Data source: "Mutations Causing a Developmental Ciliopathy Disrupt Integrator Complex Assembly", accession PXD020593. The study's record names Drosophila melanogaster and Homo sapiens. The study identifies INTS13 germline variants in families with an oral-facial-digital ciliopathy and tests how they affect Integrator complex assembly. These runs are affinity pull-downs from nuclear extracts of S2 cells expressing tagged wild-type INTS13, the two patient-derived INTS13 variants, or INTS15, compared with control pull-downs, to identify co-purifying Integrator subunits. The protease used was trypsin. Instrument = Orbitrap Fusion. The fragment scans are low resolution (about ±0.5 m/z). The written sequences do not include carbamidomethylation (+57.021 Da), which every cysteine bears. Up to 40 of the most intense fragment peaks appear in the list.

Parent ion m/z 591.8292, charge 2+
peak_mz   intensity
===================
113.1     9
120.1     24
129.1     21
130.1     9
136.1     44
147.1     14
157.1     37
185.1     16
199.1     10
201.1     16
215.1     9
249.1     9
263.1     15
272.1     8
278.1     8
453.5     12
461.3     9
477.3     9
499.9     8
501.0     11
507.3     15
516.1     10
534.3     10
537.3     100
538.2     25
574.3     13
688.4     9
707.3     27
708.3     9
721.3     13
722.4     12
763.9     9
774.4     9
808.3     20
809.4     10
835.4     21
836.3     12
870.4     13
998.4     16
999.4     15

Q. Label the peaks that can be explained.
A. y1 +K (147.1), y4 +NTV (461.3), y5 +L (574.3), y6 +F (721.3), y7 +N (835.4), y8 +Y (998.4), y8²⁺ (499.9), b2 +AL (185.1), y1-H2O (129.1), a2 (157.1), a7 (808.3), immonium F (120.1), immonium Y (136.1)

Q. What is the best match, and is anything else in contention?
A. {"ALYNFLNTVK": "99%"}

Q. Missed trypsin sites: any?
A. It has none.